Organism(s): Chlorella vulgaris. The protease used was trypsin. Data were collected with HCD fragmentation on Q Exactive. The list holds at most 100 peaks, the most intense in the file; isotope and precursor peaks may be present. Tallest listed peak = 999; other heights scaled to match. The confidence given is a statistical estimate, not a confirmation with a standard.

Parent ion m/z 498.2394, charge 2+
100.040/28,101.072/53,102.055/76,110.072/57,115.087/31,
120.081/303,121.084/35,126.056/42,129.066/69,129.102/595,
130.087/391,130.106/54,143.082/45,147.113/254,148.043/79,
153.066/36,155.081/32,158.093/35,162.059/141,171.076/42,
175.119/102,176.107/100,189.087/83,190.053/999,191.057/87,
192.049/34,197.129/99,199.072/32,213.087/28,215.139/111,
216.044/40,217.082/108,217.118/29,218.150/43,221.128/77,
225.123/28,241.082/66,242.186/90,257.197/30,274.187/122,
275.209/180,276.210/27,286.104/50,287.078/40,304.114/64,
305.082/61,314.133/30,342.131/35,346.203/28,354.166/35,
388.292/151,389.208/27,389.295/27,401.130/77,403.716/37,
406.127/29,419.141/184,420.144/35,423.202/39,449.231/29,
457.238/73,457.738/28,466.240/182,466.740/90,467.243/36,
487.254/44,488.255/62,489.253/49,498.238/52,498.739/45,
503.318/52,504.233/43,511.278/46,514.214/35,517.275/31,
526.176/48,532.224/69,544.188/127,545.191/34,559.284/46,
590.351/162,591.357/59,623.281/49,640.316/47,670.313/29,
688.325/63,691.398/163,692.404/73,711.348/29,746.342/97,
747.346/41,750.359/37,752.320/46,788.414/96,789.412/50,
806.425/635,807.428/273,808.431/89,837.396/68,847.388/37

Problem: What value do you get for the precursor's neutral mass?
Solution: Neutral mass = 2 × (m/z − 1.00728) = 994.464 Da.

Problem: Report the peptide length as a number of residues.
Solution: 8 residues in total.

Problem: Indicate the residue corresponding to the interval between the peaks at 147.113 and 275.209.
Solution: The residue matching the gap of 128.096 is lysine (K), residue mass 128.095.

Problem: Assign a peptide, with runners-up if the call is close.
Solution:
1. [Acetyl]-M[Oxidation]DTSDLKK, firm

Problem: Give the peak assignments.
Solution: 129.102 = y1-H2O, 130.087 = y1-NH3, 130.106 = y1-H2O 13C, 147.113 = y1, 162.059 = a1, 171.076 = TS-H2O internal, 189.087 = TS internal, 190.053 = b1, 191.057 = b1 13C, 199.072 = DT-H2O internal, 217.082 = DT internal, 241.082 = b2-CH4SO, 242.186 = LK internal, 257.197 = y2-H2O, 275.209 = y2, 276.210 = y2 13C, 286.104 = DTS-H2O internal, 304.114 = DTS internal, 305.082 = b2, 342.131 = b3-CH4SO, 346.203 = y6^2, 388.292 = y3, 389.295 = y3 13C, 403.716 = y7^2, 406.127 = b3, 419.141 = DTSD internal, 420.144 = DTSD internal 13C, 466.240 = precursor-CH4SO^2, 466.740 = precursor-CH4SO^2 13C, 467.243 = precursor-CH4SO^2 13C2, 498.238 = precursor^2, 498.739 = precursor^2 13C, 503.318 = y4, 544.188 = b5-CH4SO, 545.191 = b5-CH4SO 13C, 590.351 = y5, 591.357 = y5 13C, 691.398 = y6, 692.404 = y6 13C, 788.414 = y7-H2O, 789.412 = y7-H2O 13C, 806.425 = y7, 807.428 = y7 13C, 808.431 = y7 13C2